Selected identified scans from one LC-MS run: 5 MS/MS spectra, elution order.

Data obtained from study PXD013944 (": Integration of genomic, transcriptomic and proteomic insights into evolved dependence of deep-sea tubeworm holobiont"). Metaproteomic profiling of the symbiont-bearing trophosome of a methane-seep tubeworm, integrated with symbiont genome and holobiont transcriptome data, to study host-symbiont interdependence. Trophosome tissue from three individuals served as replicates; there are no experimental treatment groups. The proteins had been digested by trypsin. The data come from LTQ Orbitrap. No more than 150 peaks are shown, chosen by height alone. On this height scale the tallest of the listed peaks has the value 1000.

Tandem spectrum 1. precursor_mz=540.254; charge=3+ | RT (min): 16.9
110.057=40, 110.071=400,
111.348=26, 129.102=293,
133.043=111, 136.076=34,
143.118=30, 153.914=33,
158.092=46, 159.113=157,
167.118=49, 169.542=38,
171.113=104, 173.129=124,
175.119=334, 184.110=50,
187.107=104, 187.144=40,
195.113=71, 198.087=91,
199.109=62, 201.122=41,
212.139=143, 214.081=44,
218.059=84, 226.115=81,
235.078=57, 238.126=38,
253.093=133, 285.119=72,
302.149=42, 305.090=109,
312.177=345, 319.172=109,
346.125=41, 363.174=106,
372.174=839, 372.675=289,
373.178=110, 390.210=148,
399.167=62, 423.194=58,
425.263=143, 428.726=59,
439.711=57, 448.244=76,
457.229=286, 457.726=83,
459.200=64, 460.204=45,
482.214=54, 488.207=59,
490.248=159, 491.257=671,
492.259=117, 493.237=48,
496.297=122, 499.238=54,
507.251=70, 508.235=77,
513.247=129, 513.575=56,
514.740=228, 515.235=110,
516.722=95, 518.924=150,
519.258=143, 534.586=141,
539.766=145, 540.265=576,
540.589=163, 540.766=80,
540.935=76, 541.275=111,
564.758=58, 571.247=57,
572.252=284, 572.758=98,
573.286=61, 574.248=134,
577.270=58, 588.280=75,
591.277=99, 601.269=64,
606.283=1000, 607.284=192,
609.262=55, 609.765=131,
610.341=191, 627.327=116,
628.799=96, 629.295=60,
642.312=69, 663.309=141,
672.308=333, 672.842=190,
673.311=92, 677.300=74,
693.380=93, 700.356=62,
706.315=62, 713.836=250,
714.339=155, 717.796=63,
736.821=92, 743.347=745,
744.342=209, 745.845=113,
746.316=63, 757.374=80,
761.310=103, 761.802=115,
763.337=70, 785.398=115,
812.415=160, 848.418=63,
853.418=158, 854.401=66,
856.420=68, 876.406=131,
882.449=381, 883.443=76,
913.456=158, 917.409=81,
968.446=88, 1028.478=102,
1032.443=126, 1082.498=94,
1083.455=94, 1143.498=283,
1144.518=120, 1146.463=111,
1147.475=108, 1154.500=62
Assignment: KM[Oxidation]SIDDGIHDTAGSR
Certainty: near certain, 99%
Fragment matches: 110.071 is Imm-H; 143.118 is int. GI-CO; 158.092 is y1-NH3+; 171.113 is int. GI; 173.129 is int. SI-CO; 175.119 is y1+; 201.122 is int. SI; 212.139 is b2-CH4SO+; 253.093 is int. HD; 302.149 is y3-NH3+; 319.172 is y3+; 363.174 is b3+; 372.174 is y7++; 372.675 is y7++ iso1; 373.178 is y7++ iso2; 390.210 is y4+; 428.726 is y8++; 457.229 is y9++; 457.726 is y9++ iso1; 491.257 is y5+; 492.259 is y5+ iso1; 514.740 is y10++; 518.924 is prec-CH4SO+++; 519.258 is prec-CH4SO+++ iso1; 534.586 is prec-NH3+++; 564.758 is b10++; 572.252 is y11++; 572.758 is y11++ iso1; 574.248 is b5-NH3+; 588.280 is y6-H2O+; 591.277 is b5+; 606.283 is y6+; 607.284 is y6+ iso1; 628.799 is y12++; 629.295 is y12++ iso1; 642.312 is b6-CH4SO+; 663.309 is y13-H2O++; 672.308 is y13++; 706.315 is b6+; 713.836 is y14-CH4SO++; 714.339 is y14-CH4SO++ iso1; 736.821 is y14-H2O++; 743.347 is y7+; 745.845 is y14++; 746.316 is b7-NH3+; 763.337 is b7+; 812.415 is b8-CH4SO+; 848.418 is a8+; 856.420 is y8+; 876.406 is b8+; 913.456 is y9+; 1028.478 is y10+; 1143.498 is y11+

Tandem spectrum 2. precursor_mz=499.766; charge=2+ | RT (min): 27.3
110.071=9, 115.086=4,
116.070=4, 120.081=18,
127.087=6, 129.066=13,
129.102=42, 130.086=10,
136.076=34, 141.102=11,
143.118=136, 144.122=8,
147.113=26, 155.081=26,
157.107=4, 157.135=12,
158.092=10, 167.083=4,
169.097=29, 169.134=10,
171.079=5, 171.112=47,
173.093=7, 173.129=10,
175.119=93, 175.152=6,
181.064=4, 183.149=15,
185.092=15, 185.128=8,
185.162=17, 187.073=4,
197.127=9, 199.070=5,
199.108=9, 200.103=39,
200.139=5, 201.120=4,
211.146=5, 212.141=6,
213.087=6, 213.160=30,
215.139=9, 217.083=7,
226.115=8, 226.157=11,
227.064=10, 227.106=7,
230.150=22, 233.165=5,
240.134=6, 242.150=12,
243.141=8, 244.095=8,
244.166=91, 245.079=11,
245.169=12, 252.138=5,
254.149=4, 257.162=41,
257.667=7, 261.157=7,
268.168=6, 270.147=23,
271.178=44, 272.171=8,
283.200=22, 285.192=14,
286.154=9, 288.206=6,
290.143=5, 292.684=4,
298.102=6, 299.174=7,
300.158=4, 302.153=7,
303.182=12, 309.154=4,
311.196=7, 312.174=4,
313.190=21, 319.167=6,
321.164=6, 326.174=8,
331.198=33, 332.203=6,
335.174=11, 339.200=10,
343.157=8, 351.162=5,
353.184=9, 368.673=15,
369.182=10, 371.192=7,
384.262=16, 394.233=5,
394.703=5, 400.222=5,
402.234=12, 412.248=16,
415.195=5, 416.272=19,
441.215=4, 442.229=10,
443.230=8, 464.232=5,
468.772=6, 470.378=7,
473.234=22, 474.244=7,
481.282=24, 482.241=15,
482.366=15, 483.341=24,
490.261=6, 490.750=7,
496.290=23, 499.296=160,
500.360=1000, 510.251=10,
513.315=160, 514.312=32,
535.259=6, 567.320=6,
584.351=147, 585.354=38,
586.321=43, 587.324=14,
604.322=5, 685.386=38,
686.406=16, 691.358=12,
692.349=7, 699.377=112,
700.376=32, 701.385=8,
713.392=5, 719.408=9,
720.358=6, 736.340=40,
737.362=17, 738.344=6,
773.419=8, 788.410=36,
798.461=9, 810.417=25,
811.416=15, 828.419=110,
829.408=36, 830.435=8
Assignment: GLEDAPLQR
Certainty: very likely, 95%
Fragment matches: 143.118 is a2+; 144.122 is a2+ iso1; 157.107 is y1-H2O+; 158.092 is y1-NH3+; 171.112 is b2+; 175.119 is y1+; 257.162 is y4++; 286.154 is y2-NH3+; 300.158 is b3+; 339.200 is int. PLQ; 496.290 is y4-NH3+; 513.315 is y4+; 567.320 is y5-NH3+; 584.351 is y5+; 585.354 is y5+ iso1; 699.377 is y6+; 700.376 is y6+ iso1; 701.385 is y6+ iso2; 810.417 is y7-H2O+; 811.416 is y7-H2O+ iso1; 828.419 is y7+

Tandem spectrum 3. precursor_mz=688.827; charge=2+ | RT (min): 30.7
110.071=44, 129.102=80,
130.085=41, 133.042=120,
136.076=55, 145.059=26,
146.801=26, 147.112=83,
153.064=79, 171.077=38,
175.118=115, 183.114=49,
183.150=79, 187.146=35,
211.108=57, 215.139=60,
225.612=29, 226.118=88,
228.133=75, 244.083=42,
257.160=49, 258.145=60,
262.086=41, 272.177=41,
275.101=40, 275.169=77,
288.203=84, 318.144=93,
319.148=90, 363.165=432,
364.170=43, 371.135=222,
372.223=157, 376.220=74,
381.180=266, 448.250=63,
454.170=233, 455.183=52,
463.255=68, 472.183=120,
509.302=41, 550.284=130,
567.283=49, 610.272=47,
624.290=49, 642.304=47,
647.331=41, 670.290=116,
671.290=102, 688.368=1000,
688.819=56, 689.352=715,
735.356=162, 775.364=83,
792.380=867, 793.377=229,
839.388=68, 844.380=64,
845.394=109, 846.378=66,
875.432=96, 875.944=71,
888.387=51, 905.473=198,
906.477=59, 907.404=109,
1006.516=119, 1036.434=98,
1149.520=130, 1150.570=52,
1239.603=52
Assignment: [Gln->pyro-Glu]-QVC[Carbamidomethyl]TLGGQSSTQK
Certainty: near certain, 99%
Fragment matches: 129.102 is y1-H2O+; 130.085 is y1-NH3+; 133.042 is Imm-C(cam); 147.112 is y1+; 183.114 is a2+; 187.146 is int. TL-CO; 211.108 is b2+; 215.139 is int. TL; 228.133 is int. LGG; 257.160 is y2-H2O+; 258.145 is y2-NH3+; 262.086 is int. C[Carbamidomethyl]T; 275.169 is y2+; 371.135 is b3+; 376.220 is y3+; 454.170 is b4-H2O+; 463.255 is y4+; 472.183 is b4+; 550.284 is y5+; 624.290 is b6-H2O+; 642.304 is b6+; 735.356 is y7+; 775.364 is y8-NH3+; 792.380 is y8+; 793.377 is y8+ iso1; 905.473 is y9+; 906.477 is y9+ iso1; 1006.516 is y10+; 1149.520 is y11-NH3+

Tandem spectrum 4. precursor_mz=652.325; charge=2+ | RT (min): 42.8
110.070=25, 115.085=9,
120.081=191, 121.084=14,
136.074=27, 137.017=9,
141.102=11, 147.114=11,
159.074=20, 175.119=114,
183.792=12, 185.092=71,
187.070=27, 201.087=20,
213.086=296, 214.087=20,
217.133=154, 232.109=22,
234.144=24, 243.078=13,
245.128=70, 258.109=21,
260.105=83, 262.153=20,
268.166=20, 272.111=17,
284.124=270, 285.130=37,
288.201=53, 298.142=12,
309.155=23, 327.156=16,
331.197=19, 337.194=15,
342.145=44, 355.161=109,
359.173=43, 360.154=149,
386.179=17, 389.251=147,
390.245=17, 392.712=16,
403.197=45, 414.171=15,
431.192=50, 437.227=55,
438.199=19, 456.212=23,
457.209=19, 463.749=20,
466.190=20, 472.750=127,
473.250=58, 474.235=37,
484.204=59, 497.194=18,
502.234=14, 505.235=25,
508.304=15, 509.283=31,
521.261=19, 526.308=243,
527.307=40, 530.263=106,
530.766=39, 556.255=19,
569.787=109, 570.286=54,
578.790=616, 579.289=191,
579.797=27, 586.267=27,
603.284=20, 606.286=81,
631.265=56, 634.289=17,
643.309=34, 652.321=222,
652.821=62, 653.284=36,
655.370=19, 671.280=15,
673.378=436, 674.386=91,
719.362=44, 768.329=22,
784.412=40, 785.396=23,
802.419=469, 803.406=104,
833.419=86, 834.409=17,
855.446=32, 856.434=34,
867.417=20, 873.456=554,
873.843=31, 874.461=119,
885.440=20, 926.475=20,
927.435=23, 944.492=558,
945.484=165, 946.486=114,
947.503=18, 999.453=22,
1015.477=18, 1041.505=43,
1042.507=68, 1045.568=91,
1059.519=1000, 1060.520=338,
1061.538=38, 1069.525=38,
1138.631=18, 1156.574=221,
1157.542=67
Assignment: FPDAAEFHTIR
Certainty: near certain, 99%
Fragment matches: 110.070 is Imm-H; 120.081 is Imm-F; 121.084 is Imm-F iso1; 175.119 is y1+; 185.092 is int. PD-CO; 187.070 is int. DA; 201.087 is int. AE; 213.086 is int. PD; 214.087 is int. PD iso1; 217.133 is a2+; 245.128 is b2+; 258.109 is int. DAA; 284.124 is int. PDA; 285.130 is int. PDA iso1; 288.201 is y2+; 337.194 is y5++; 342.145 is b3-H2O+; 355.161 is int. PDAA; 360.154 is b3+; 386.179 is int. FHT; 389.251 is y3+; 392.712 is y6-H2O++; 403.197 is a4+; 431.192 is b4+; 437.227 is y7++; 463.749 is y8-H2O++; 472.750 is y8++; 473.250 is y8++ iso1; 484.204 is int. PDAAE; 509.283 is y4-NH3+; 521.261 is y9-H2O++; 526.308 is y4+; 527.307 is y4+ iso1; 530.263 is y9++; 530.766 is y9++ iso1; 569.787 is y10-H2O++; 570.286 is y10-H2O++ iso1; 578.790 is y10++; 579.289 is y10++ iso1; 631.265 is b6+; 652.321 is prec++; 652.821 is prec++ iso1; 655.370 is y5-H2O+; 673.378 is y5+; 674.386 is y5+ iso1; 784.412 is y6-H2O+; 785.396 is y6-NH3+; 802.419 is y6+; 855.446 is y7-H2O+; 856.434 is y7-NH3+; 873.456 is y7+; 874.461 is y7+ iso1; 926.475 is y8-H2O+; 944.492 is y8+; 1041.505 is y9-H2O+; 1059.519 is y9+; 1060.520 is y9+ iso1; 1156.574 is y10+

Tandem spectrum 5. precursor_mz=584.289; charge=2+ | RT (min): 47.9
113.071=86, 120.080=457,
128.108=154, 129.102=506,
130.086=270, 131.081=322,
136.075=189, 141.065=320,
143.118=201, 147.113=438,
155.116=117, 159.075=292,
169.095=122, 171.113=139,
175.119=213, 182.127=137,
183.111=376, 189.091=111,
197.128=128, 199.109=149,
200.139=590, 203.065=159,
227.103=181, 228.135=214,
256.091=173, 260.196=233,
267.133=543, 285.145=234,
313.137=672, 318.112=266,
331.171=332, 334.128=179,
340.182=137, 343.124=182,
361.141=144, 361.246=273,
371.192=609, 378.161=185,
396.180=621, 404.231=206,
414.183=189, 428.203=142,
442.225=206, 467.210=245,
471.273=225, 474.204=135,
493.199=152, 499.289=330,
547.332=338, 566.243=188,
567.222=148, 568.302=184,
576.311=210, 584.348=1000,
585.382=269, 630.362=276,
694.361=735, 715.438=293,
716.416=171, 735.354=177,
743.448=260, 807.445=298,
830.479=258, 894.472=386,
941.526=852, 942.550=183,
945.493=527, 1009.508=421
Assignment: GTDSIM[Oxidation]WTIK
Certainty: near certain, 99%
Fragment matches: 129.102 is y1-H2O+; 130.086 is y1-NH3+; 131.081 is a2+; 141.065 is b2-H2O+; 147.113 is y1+; 159.075 is b2+; 256.091 is b3-H2O+; 260.196 is y2+; 343.124 is b4-H2O+; 361.141 is b4+; 361.246 is y3+; 404.231 is y6++; 547.332 is y4+; 630.362 is y5-CH4SO+; 694.361 is y5+; 743.448 is y6-CH4SO+; 807.445 is y6+; 830.479 is y7-CH4SO+; 894.472 is y7+; 1009.508 is y8+